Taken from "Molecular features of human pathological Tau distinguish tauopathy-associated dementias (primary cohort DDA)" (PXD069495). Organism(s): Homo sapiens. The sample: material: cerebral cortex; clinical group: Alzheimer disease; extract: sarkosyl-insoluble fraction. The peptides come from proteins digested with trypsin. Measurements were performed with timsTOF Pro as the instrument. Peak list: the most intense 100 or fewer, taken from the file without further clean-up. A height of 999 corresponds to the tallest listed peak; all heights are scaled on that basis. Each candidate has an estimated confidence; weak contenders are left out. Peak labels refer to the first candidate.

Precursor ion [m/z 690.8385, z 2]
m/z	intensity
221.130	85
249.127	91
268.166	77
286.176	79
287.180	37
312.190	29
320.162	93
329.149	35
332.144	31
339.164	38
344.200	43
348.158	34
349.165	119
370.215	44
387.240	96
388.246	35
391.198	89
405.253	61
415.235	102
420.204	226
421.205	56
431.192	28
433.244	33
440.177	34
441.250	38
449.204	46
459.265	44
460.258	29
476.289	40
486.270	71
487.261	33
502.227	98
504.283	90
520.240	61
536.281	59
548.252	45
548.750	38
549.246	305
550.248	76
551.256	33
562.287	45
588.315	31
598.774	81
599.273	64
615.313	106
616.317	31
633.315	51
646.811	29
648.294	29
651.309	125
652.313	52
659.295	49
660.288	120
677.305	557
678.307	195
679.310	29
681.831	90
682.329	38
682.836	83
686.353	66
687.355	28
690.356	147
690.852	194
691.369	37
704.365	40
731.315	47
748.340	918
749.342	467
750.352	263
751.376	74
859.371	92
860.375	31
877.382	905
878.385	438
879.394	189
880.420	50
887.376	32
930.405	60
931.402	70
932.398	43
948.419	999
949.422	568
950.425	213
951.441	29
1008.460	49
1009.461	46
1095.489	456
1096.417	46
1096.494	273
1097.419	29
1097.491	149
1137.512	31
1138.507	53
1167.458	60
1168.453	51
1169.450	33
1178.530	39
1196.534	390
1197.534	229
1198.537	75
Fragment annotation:
- b(3)-H2O, 268.166
- b(3), 286.176
- b(3)+i, 287.180
- TFA internal, 320.162
- EAQ internal, 329.149
- y(2)-NH3, 332.144
- FAE internal, 348.158
- y(2), 349.165
- a(4), 405.253
- b(4)-H2O, 415.235
- y(3), 420.204
- y(3)+i, 421.205
- b(4), 433.244
- TFAE internal, 449.204
- a(5), 476.289
- b(5)-H2O, 486.270
- b(5), 504.283
- y(9)^2, 548.252
- y(9)^2+i, 548.750
- y(4), 549.246
- y(4)+i, 550.248
- y(4)+2i, 551.256
- y(10)^2, 598.774
- y(10)^2+i, 599.273
- b(6)-H2O, 615.313
- b(6)-H2O+i, 616.317
- b(6), 633.315
- y(5)-H2O, 659.295
- y(5), 677.305
- y(5)+i, 678.307
- y(5)+2i, 679.310
- p-H2O^2, 681.831
- p-H2O^2+i, 682.329
- b(7)-H2O, 686.353
- b(7)-H2O+i, 687.355
- b(7), 704.365
- y(6)-NH3, 731.315
- y(6), 748.340
- y(6)+i, 749.342
- y(6)+2i, 750.352
- y(7)-H2O, 859.371
- y(7)-H2O+i, 860.375
- y(7), 877.382
- y(7)+i, 878.385
- y(7)+2i, 879.394
- y(8)-H2O, 930.405
- y(8)-NH3, 931.402
- y(8)-NH3+i, 932.398
- y(8), 948.419
- y(8)+i, 949.422
- y(8)+2i, 950.425
- y(9), 1095.489
- y(9)+i, 1096.494
- y(9)+2i, 1097.491
- y(10)-H2O, 1178.530
- y(10), 1196.534
- y(10)+i, 1197.534
- y(10)+2i, 1198.537
Potential peptides:
#1 ALTFAEAQEAC[+71.0371]R (almost certain)
Modified residues: propionamide on C11
Formula: C58H93N17O20S
Calculated mass: 1379.6503 Da
Cleavages seen: 9 of 11
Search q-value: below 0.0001
Source protein: Neurocan core protein (NCAN, O14594)
Organism: Homo sapiens
Neutral mass: 1379.662 Da
Peptide ends: one end was not made by the enzyme